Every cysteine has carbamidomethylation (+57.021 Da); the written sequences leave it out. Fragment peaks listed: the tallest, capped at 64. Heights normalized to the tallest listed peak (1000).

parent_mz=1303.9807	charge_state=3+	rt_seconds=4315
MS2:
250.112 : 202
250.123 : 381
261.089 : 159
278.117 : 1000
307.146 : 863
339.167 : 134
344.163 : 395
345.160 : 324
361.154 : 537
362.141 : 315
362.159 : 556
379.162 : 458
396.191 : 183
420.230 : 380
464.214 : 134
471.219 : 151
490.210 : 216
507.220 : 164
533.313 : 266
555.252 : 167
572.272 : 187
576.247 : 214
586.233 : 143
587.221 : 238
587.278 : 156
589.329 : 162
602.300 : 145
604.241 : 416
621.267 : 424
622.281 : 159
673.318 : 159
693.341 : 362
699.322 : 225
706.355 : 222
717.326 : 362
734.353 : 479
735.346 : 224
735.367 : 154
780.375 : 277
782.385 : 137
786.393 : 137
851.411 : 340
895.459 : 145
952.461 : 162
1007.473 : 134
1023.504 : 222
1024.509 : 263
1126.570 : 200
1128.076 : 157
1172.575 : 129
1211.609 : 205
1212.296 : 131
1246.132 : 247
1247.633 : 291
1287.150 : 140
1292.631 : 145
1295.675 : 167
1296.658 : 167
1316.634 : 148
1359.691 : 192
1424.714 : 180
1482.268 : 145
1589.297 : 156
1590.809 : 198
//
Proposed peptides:
  NYTQNIDTLEQVAGIQRIIQCHGSFATASCLICK [90%]
Molecular formula: C166H269N49O54S3
Mass error: +5.9 ppm
Matched intensity: 56%
Bond coverage: 16 of 33
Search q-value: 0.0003
Species: Homo sapiens
Observed mass: 3908.920 Da
Peak assignments:
ion	m/z
y2	307.146
y3	420.230
y4	533.313
y5	693.341
y6	780.375
y7	851.411
y8	952.461
y9	1023.504
y22(2+)	1246.132
y23(2+)	1295.675
y24(2+)	1359.691
y32(3+)	1211.609
b2	278.117
b3	379.162
b4	507.220
b5	621.267
b6	734.353
y23-NH3(2+)	1287.150
b2-NH3	261.089
b3-H2O	361.154
b3-NH3	362.141
b5-NH3	604.241
b6-NH3	717.326
a2	250.123
a6	706.355
int(QNID)	471.219
y9 isotope	1024.509

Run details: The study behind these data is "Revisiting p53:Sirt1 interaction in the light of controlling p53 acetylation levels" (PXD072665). Taxon: Homo sapiens. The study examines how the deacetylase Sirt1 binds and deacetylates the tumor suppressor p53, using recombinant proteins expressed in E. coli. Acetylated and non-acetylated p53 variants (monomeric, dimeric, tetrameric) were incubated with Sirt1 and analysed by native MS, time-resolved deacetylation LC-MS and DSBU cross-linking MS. Recorded for this sample: material: recombinant Sirt1; treatment: DSBU cross-linking; extract: AspN and trypsin digest. Protein digestion was performed with trypsin.